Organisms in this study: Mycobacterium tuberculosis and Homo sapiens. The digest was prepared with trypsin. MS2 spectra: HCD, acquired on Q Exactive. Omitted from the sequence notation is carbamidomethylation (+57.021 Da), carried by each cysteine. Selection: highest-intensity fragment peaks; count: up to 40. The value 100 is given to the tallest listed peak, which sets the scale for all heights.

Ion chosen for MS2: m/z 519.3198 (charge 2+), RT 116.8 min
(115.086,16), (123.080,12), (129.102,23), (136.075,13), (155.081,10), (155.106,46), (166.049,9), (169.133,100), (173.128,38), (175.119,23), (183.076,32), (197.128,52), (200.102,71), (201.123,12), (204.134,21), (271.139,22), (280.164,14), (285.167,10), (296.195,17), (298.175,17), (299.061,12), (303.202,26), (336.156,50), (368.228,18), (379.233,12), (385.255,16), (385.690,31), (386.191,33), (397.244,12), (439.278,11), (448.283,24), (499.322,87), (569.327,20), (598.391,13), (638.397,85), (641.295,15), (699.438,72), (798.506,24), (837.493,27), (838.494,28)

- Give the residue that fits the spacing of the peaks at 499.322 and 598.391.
  Observed 99.069, residue mass 99.068, matched to valine (V).

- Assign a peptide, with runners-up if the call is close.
  AAPVTVPVVGK
Match confidence: very strong, 99%

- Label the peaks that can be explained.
  115.09 -> a2 | 129.10 -> y1-H2O | 204.13 -> y2 | 280.16 -> internal-PVT-H2O | 296.20 -> internal-VPV | 298.18 -> internal-PVT | 303.20 -> y3 | 397.24 -> internal-PVTV | 439.28 -> y9-H2O++ | 448.28 -> y9++ | 499.32 -> y5 | 598.39 -> y6 | 699.44 -> y7 | 798.51 -> y8

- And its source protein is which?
  Titin (TTN, Q8WZ42, Homo sapiens), residues 11972 to 11982.

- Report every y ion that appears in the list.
  y2, y3, y5, y6, y7, y8 and y9.

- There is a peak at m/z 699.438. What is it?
  It is y7 at m/z 699.438: the last 7 residues (TVPVVGK), charge 1+.

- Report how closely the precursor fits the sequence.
  -2.9 ppm, based on a calculated m/z of 519.3213.